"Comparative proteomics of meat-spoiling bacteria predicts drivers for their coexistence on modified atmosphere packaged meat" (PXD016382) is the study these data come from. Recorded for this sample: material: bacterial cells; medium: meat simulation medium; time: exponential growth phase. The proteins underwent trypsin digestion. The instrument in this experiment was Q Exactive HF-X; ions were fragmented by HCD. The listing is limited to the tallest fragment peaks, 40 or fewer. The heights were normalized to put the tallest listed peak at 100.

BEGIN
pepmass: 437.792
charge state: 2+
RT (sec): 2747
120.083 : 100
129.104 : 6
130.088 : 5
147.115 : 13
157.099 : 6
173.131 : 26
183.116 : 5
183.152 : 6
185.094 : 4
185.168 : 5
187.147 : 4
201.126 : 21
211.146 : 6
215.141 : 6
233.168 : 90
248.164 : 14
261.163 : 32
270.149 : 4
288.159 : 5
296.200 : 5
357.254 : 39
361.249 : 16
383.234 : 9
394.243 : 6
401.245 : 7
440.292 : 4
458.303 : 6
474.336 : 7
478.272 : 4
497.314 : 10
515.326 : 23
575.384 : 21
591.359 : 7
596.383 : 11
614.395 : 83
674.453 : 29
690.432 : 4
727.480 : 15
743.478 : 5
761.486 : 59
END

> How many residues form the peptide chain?
Number of residues: 8.

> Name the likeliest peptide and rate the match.
- ISVTILTK, high

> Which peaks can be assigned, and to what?
y1-H2O+ at 129.104, y1-NH3+ at 130.088, y1+ at 147.115, a2+ at 173.131, b2-H2O+ at 183.116, b2+ at 201.126, y2+ at 248.164, internal SVT-H2O at 270.149, internal SVT at 288.159, y3+ at 361.249, b4-H2O+ at 383.234, b4+ at 401.245, y4+ at 474.336, y5+ at 575.384, y6+ at 674.453, y7-H2O+ at 743.478, y7+ at 761.486
Another precursor seems to contribute: FLVGTPIK, charge 2, m/z 437.78; its peaks: b2+ at 261.163, y3+ at 357.254, y4+ at 458.303, y5+ at 515.326, y6+ at 614.395, y7+ at 727.480